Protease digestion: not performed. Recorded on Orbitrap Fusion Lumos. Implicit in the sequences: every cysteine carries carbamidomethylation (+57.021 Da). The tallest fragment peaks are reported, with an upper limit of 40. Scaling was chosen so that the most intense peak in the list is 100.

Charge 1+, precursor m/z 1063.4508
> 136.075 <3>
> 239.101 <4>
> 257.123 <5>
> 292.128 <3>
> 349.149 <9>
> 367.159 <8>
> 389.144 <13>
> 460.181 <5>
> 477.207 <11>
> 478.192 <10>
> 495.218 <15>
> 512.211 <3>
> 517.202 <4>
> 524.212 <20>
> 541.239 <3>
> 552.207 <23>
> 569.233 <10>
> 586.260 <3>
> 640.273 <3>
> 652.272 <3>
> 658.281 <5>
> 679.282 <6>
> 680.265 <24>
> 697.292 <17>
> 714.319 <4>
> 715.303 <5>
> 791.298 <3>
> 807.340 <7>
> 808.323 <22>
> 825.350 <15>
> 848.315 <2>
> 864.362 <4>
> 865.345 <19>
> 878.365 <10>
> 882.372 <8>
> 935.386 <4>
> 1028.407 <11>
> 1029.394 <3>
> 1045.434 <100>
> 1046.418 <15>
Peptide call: QGYGYQQGY (99%)
PTMs: none; Elemental formula: C48H62N12O16; Monoisotopic mass: 1062.4407 Da; Precursor mass error: +2.7 ppm; Share of listed intensity explained: 86%; Bonds covered: 8 of 8; Protein match: Heterogeneous nuclear ribonucleoprotein A/B (HNRNPAB, Q99729); Protein positions: 278-286; Observed mass: 1062.444 Da
Interpreted peaks: y2 (239.10), y3 (367.16), y4 (495.22), y5 (658.28), y6 (715.30), y7 (878.37), y8 (935.39), b3 (349.15), b5 (569.23), b6 (697.29), b7 (825.35), b8 (882.37), y4-H2O (477.21), y4-NH3 (478.19), b4-NH3 (389.14), b5-NH3 (552.21), b6-H2O (679.28), b6-NH3 (680.27), b7-H2O (807.34), b7-NH3 (808.32), b8-H2O (864.36), b8-NH3 (865.35), a5 (541.24), p-H2O (1045.43), p-NH3 (1046.42), int. QQ (257.12), int. YQ (292.13), int. YGYQ (512.21), imm. Y (136.08)